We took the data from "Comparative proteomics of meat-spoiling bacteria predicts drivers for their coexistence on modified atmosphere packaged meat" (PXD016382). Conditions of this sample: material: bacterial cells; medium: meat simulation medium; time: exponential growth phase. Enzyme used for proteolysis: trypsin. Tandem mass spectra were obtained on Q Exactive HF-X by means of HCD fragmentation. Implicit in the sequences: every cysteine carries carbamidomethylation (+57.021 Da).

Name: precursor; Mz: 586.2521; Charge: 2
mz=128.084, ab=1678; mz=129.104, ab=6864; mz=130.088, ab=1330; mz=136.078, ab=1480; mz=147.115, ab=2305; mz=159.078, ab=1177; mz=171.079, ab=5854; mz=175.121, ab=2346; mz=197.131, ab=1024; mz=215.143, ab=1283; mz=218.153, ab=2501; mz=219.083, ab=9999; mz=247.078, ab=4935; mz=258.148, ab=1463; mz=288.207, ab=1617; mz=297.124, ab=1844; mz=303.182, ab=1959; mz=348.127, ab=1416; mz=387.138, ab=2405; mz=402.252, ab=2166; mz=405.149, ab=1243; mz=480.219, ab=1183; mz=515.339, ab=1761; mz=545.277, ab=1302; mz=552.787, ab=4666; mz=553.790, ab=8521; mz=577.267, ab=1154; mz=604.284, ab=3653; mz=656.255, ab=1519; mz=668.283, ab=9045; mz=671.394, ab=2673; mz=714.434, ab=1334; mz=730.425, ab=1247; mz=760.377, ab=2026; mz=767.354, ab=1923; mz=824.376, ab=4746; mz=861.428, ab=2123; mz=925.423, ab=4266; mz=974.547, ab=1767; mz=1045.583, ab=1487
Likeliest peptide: DMTGVGMM(+15.99)DAK
ID confidence: 95%
Monoisotopic mass: 1170.4719 Da; Cleavages seen: 7 of 10; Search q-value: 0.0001; Measured neutral mass: 1170.490 Da
Ions assigned: 147.115: y1+, 218.153: y2+, 480.219: y4+, 668.283: y6+, 767.354: y7+, 824.376: y8+, 925.423: y9+, 247.078: b2+, 348.127: b3+, 405.149: b4+, 129.104: y1-H2O+, 130.088: y1-NH3+, 604.284: y6-CH4SO+, 760.377: y8-CH4SO+, 861.428: y9-CH4SO+, 387.138: b4-H2O+, 219.083: a2+, 159.078: TG internal, 258.148: TGV internal